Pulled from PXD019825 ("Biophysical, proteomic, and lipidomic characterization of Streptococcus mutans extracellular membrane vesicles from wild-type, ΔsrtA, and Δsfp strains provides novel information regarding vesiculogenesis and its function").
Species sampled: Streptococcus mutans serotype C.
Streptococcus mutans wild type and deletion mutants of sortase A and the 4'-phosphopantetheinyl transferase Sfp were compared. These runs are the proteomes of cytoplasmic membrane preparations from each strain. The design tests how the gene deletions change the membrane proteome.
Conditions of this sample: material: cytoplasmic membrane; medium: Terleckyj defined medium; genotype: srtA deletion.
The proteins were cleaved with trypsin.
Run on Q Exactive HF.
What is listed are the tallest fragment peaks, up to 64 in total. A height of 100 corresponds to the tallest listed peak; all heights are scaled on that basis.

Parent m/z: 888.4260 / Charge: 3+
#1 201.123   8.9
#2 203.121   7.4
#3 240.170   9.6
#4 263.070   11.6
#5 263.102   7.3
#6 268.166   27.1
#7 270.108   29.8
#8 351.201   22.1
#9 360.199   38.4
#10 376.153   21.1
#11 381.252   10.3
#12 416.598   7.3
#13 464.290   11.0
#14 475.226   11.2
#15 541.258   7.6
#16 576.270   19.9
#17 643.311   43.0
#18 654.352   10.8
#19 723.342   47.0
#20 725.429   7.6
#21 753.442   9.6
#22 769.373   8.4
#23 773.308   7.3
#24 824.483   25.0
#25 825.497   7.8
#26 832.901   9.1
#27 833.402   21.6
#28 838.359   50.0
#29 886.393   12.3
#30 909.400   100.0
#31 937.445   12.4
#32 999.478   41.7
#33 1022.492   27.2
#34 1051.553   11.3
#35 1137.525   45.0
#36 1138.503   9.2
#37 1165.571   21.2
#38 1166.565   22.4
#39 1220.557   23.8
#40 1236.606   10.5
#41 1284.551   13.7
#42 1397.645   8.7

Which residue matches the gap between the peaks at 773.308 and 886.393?
The step is 113.085; leucine or isoleucine (L/I) has residue mass 113.084 and matches it.

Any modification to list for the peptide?
Yes. On the peptide: oxidation on M15.

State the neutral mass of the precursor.
Take the m/z, subtract 1.00728, multiply what remains by 3, and you get 2662.256 Da.

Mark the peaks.
909.400 is y8; 838.359 is y7; 723.342 is y6; 1137.525 is y10; 643.311 is internal PGILM[Oxidation]D; 999.478 is b10; 360.199 is y3; 270.108 is internal DPG; 1022.492 is y9; 268.166 is internal LPG; 1220.557 is y11-CH4SO; 376.153 is internal LM[Oxidation]D; 576.270 is y5; 1284.551 is y11; 886.393 is b9; 263.070 is internal M[Oxidation]D; 475.226 is y4; 381.252 is internal GLLP; 832.901 is y15++; 1397.645 is y12; 541.258 is internal PGDTGL; 203.121 is a2; 773.308 is b8; 263.102 is internal DF

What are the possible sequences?
VMDPGDTGLLPGILM[Oxidation]DIADFTDANR
Confidence: 99%
Other contenders: none found

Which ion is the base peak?
At m/z 909.400 the ion is y8, which denotes the last 8 residues (ADFTDANR), charge 1+.